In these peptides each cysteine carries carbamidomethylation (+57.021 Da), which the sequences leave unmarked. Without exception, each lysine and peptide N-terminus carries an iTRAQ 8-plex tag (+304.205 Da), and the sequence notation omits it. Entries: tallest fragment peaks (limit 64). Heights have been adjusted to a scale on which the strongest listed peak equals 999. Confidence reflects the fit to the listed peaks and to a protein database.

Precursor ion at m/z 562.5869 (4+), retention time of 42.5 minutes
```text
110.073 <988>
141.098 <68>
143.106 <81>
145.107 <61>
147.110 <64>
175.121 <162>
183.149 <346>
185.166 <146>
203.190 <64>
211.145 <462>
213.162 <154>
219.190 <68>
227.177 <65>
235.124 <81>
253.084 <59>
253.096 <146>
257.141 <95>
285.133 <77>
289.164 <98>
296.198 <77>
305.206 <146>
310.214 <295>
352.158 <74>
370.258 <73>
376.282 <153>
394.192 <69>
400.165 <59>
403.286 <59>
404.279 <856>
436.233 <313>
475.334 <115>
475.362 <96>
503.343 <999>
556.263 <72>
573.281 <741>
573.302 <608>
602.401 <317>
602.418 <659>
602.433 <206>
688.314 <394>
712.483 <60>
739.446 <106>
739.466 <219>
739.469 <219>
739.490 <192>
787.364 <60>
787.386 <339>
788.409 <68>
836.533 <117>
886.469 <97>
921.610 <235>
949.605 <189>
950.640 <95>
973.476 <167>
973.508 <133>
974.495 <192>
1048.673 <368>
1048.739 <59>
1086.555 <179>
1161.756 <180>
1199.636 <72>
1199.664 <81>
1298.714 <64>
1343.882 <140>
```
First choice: VVVHPLVLLSVVDHFNR
Probability correct: 0.99
Other contenders: none found
Modified residues: only the fixed ones; Molecular formula: C98[13C]7H171N28[15N]O25; Theoretical neutral mass: 2246.3206 Da; Precursor error: -0.9 ppm; Matched intensity: 62%; Bond coverage: 16 of 16; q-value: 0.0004
Interpreted peaks: 175.121 y1; 289.164 y2; 436.233 y3; 573.281 y4; 688.314 y5; 787.386 y6; 394.192 y6++; 886.469 y7; 973.476 y8; 1086.555 y9; 1199.664 y10; 1298.714 y11; 404.279 b1; 503.343 b2; 602.418 b3; 739.469 b4; 836.533 b5; 949.605 b6; 1048.673 b7; 1161.756 b8; 556.263 y4-NH3; 1343.882 b10-H2O; 376.282 a1; 475.362 a2; 921.610 a6; 257.141 HF-CO internal; 285.133 HF internal; 352.158 VDH internal; 110.073 imm. H

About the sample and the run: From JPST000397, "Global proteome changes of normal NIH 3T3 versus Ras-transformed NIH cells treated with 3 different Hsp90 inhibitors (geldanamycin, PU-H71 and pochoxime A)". Taxon: Mus musculus. An isogenic pair of normal and Ras-transformed NIH-3T3 mouse fibroblasts was used to test how three chemically different Hsp90 inhibitors (geldanamycin, PU-H71, pochoxime A) change the proteome, and whether transformed cells are more sensitive. Cells were treated at IC25 doses or with DMSO for 24 h, and the eight conditions were multiplexed with iTRAQ 8-plex in three biological experiments, each fractionated before LC-MS/MS. Proteolysis: trypsin. Source instrument: TripleTOF 5600.